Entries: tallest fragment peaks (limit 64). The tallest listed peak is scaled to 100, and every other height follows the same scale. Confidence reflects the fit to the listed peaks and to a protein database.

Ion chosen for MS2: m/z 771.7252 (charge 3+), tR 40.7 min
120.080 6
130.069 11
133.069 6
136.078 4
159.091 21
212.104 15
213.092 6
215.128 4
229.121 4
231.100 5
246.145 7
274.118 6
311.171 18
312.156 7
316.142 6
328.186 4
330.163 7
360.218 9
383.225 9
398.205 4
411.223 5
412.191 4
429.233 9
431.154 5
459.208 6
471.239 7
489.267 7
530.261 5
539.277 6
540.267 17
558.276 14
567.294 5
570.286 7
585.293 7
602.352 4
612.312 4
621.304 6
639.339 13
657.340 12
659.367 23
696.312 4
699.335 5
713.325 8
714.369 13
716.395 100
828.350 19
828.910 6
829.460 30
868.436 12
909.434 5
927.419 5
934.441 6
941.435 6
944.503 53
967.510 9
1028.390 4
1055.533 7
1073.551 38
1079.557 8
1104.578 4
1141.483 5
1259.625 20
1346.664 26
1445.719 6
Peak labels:
159.091 W immonium
212.104 int PN
231.100 b2
274.118 int SW
311.171 int VPN
312.156 b3-H2O
328.186 int VVE
330.163 b3
360.218 y3
398.205 int PNVS
411.223 b4-H2O
429.233 b4
431.154 int WED
489.267 y4
540.267 b5-H2O
558.276 b5
602.352 y5
621.304 y11-H2O²⁺
639.339 b6-H2O
657.340 b6
659.367 y6
713.325 int PNVSWE
714.369 y13-H2O²⁺
716.395 y7
828.910 y15²⁺
868.436 b8
934.441 y17-NH3²⁺
944.503 y9
967.510 b9
1055.533 y10-H2O
1073.551 y10
1259.625 y11
1346.664 y12
1445.719 y13
Peptide candidates:
1. ETVVEVPNVSWEDIGGLENVK - 99%
Formula: C102H161N25O36; Monoisotopic mass: 2312.1536 Da; Bonds covered: 15 of 20; Neutral mass: 2312.154 Da

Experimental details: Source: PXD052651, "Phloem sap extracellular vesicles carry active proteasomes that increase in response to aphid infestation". Species of origin: Cucumis melo var. momordica. Sample details: material: phloem sap extracellular vesicles. The proteins underwent trypsin digestion. Spectrometer: TripleTOF 5600.